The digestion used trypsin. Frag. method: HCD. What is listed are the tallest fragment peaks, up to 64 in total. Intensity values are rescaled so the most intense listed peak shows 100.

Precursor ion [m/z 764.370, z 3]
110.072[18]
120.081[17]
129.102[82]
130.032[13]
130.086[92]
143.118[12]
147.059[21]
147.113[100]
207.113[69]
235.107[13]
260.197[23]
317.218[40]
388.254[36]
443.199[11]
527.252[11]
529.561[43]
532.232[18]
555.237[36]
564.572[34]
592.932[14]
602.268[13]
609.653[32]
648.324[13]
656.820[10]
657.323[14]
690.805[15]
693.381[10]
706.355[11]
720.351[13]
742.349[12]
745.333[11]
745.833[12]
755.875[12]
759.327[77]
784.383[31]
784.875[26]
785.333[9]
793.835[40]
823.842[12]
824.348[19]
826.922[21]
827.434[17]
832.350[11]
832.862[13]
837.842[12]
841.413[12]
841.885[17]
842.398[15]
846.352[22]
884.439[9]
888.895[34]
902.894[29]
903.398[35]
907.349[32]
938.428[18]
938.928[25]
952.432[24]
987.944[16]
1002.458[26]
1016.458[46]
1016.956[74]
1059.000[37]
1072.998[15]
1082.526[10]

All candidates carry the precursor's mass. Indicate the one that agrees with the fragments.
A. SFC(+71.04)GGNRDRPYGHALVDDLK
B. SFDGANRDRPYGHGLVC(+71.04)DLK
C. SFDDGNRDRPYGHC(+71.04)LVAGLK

Which one? C, SFDDGNRDRPYGHC(+71.04)LVAGLK. Number of matched b and y ions: 5 for A, 5 for B and 15 for C.

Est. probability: 90%
Interpreted peaks:
y1 147.113
y2 260.197
y3 317.218
y4 388.254
b2 235.107
b8 907.349
b9++ 532.232
b12++ 690.805
b13++ 759.327
b14++ 846.352
b15++ 902.894
b16++ 952.432
b17++ 987.944
b18++ 1016.458
b19++ 1072.998
y1-H2O 129.102
y1-NH3 130.086
b14-NH3++ 837.842
a2 207.113
DGNR internal 443.199
immonium H 110.072
immonium F 120.081
b15++ isotope 903.398
b18++ isotope 1016.956